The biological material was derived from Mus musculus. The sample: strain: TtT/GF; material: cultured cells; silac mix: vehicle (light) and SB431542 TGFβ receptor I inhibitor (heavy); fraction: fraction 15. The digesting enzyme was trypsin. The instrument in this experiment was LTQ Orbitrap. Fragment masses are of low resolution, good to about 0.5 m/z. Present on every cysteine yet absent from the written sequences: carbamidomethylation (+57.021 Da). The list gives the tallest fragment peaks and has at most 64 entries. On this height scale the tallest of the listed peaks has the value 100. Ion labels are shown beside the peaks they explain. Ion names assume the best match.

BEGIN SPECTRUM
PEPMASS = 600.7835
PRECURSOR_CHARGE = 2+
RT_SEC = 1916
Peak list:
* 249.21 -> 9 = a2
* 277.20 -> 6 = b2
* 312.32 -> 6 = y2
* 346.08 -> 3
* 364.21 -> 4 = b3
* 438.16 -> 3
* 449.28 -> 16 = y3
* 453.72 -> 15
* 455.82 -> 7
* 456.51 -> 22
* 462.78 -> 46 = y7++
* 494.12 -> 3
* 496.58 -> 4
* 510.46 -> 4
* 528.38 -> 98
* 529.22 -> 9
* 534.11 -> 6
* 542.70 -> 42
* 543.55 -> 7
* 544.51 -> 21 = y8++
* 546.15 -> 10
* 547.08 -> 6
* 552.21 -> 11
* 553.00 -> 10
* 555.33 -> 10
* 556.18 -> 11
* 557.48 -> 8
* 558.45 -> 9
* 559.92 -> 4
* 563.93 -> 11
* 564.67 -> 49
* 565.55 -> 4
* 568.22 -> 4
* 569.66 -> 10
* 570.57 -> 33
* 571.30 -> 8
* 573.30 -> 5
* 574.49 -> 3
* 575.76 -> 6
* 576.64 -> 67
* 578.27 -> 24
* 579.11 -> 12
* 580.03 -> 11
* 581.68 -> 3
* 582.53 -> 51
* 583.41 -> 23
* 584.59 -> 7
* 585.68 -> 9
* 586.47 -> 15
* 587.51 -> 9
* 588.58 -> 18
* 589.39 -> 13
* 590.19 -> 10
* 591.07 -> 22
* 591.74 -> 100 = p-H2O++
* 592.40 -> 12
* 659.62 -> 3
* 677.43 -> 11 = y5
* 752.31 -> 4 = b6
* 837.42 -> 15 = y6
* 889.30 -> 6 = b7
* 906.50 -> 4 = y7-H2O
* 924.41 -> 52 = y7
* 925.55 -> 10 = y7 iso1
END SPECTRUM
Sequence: LYSCLDHMR[+6.0201] 0.99
PTMs: a heavy SILAC label on R9 | Molecular formula: C44[13C]6H79N15O15S2 | Precursor error: +0.1 ppm | Matched intensity: 29% | Backbone bonds with an ion: 6 of 8 | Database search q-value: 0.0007 | Source protein: HBS1-like protein (Hbs1l, Q69ZS7) | Location: 77-85 | Protein's organism: Mus musculus | Measured neutral mass: 1199.552 Da